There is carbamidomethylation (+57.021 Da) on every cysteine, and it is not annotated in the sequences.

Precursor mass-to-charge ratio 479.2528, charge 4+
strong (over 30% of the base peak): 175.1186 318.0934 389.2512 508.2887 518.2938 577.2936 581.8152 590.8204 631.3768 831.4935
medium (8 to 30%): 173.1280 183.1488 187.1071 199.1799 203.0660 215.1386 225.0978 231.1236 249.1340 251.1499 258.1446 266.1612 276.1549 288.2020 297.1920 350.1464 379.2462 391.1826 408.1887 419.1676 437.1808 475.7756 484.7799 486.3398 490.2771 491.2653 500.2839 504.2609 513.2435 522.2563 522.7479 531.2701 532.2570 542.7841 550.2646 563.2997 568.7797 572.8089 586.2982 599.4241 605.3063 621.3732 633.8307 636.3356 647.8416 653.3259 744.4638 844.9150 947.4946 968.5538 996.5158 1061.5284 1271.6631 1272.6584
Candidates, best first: {"ILSDDVPIKEYHIDEK": "probable, 90%"}
Modified residues: none
Formula: C86H136N20O29
Calculated monoisotopic mass: 1912.9782 Da
Error: +2.0 ppm
Explained intensity: 12%
Species: Mus musculus
Assigned peaks: 276.15 -> y(2)+; 391.18 -> y(3)+; 1061.53 -> y(8)+; 531.27 -> y(8)++; 1271.66 -> y(10)+; 636.34 -> y(10)++; 258.14 -> y(2)-H2O+; 522.26 -> y(8)-H2O++; 199.18 -> a(2)+; 1272.66 -> y(10)+ 13C
Further peaks fit a co-eluting peptide: KHLEINPDHSIIETLR (4+, m/z 479.52): 175.12 -> y(1)+; 266.16 -> b(2)+; 288.20 -> y(2)+; 379.25 -> b(3)+; 389.25 -> y(3)+; 508.29 -> b(4)+; 518.29 -> y(4)+; 621.37 -> b(5)+; 631.38 -> y(5)+; 744.46 -> y(6)+; 831.49 -> y(7)+; 947.49 -> b(8)+; 968.55 -> y(8)+

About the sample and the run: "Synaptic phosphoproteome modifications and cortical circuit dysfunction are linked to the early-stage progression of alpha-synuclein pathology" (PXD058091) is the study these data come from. The sample material stems from Mus musculus. Recorded for this sample: strain: C57; material: sensorimotor cortex homogenate; treatment: alpha-synuclein preformed fibrils; time: 3 months post-injection; extract: phosphopeptide enrichment (PolyMAC). The protease used was trypsin. Recorded with HCD fragmentation (instrument: Orbitrap Fusion Lumos).